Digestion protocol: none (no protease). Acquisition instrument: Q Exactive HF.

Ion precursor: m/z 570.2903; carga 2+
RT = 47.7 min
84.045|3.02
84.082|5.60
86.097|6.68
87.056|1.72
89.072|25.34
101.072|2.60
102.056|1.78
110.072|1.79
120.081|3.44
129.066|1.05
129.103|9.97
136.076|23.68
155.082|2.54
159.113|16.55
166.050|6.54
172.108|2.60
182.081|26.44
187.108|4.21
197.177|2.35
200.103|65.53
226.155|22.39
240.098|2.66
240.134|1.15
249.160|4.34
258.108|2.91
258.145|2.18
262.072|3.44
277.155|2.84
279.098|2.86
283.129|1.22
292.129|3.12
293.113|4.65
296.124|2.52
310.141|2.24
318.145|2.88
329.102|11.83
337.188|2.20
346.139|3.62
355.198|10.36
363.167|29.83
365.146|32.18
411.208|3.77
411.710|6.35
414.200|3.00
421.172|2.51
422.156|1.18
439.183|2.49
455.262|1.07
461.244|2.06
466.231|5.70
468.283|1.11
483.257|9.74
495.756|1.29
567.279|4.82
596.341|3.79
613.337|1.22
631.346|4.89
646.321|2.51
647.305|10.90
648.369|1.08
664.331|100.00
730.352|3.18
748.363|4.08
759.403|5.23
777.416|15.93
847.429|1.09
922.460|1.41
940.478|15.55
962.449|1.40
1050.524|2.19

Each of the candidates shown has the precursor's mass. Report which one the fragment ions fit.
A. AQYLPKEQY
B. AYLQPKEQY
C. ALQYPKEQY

Option: A; peptide: AQYLPKEQY.

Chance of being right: 0.99
Annotated peaks:
* 84.045 = imm. E-H2O
* 84.082 = imm. K-NH3
* 86.097 = imm. L/I
* 101.072 = imm. Q
* 102.056 = imm. E
* 136.076 = imm. Y
* 172.108 = a2
* 182.081 = y1
* 200.103 = b2
* 226.155 = int PK
* 240.098 = int EQ-H2O
* 240.134 = int KE-H2O
* 249.160 = int YL-CO
* 258.108 = int EQ
* 258.145 = int KE
* 277.155 = int YL
* 292.129 = y2-H2O
* 293.113 = y2-NH3
* 310.141 = y2
* 337.188 = int PKE-H2O
* 346.139 = b3-NH3
* 355.198 = int PKE
* 363.167 = b3
* 421.172 = y3-H2O
* 422.156 = y3-NH3
* 439.183 = y3
* 468.283 = int LPKE
* 483.257 = int PKEQ
* 567.279 = y4
* 646.321 = y5-H2O
* 647.305 = y5-NH3
* 664.331 = y5
* 759.403 = y6-H2O
* 777.416 = y6
* 922.460 = y7-H2O
* 940.478 = y7
* 1050.524 = y8-H2O